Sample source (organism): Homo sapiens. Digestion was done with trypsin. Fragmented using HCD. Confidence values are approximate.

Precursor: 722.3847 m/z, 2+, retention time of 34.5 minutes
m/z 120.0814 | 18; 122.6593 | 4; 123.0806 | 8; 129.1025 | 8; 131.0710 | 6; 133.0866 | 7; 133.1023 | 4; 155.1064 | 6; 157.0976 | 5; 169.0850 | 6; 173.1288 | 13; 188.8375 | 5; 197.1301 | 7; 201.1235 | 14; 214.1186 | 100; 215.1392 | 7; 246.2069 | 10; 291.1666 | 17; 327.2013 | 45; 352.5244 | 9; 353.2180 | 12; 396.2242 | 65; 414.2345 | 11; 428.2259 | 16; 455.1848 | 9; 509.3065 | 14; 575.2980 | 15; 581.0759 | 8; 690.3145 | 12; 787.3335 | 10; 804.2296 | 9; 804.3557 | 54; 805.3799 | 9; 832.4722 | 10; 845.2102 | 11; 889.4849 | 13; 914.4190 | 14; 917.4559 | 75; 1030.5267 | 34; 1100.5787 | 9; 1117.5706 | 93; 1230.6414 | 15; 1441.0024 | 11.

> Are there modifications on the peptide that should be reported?
Yes, namely carbamylation on the N-terminus.

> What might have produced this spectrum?
(carb)-GLLSLLNDFHSGK
ID confidence: 99%

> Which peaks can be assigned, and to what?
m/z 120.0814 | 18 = imm F; 122.6593 | 4 = none; 123.0806 | 8 = none; 129.1025 | 8 = y1-H2O; 131.0710 | 6 = none; 133.0866 | 7 = none; 133.1023 | 4 = none; 155.1064 | 6 = none; 157.0976 | 5 = none; 169.0850 | 6 = none; 173.1288 | 13 = int LS-CO; 188.8375 | 5 = none; 197.1301 | 7 = none; 201.1235 | 14 = int LS; 214.1186 | 100 = b2; 215.1392 | 7 = none; 246.2069 | 10 = none; 291.1666 | 17 = y3; 327.2013 | 45 = b3; 352.5244 | 9 = none; 353.2180 | 12 = none; 396.2242 | 65 = b4-H2O; 414.2345 | 11 = b4; 428.2259 | 16 = y4; 455.1848 | 9 = none; 509.3065 | 14 = b5-H2O; 575.2980 | 15 = y5; 581.0759 | 8 = none; 690.3145 | 12 = y6; 787.3335 | 10 = y7-NH3; 804.2296 | 9 = none; 804.3557 | 54 = y7; 805.3799 | 9 = none; 832.4722 | 10 = none; 845.2102 | 11 = none; 889.4849 | 13 = none; 914.4190 | 14 = none; 917.4559 | 75 = y8; 1030.5267 | 34 = y9; 1100.5787 | 9 = none; 1117.5706 | 93 = y10; 1230.6414 | 15 = y11; 1441.0024 | 11 = none.

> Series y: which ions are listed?
y3, y4, y5, y6, y7, y8, y9, y10 and y11.

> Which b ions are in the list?
b2, b3 and b4.

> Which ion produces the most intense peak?
The ion observed at m/z 214.1186 is b2. It represents the first 2 residues (GL), charge 1+.